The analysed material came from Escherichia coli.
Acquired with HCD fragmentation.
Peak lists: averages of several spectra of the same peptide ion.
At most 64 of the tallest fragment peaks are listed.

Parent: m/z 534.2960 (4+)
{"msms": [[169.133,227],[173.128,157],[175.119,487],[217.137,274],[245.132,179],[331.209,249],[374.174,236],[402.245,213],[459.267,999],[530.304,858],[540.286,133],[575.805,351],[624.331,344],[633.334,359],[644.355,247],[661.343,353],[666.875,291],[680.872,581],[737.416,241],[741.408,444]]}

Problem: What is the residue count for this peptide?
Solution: 20 residues long.

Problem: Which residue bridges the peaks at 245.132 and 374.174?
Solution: A gap of 129.042 fits glutamate (E), residue mass 129.043.

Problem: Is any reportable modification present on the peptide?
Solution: None.

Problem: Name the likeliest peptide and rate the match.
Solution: {"IMELIAHRDAPIIMAGAGVR": 0.99}

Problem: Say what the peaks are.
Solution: 175.119: y1, 217.137: a2, 245.132: b2, 331.209: y3, 374.174: b3, 402.245: y4, 459.267: y5, 530.304: y6, 540.286: b9^2+, 575.805: b10^2+, 624.331: b11^2+, 661.343: y7, 680.872: b12^2+, 737.416: b13^2+

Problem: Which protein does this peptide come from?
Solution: PF03932 family protein CutC (cutC, P67826), residues 161 to 180.

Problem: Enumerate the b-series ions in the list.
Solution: b2, b3, b9, b10, b11, b12 and b13.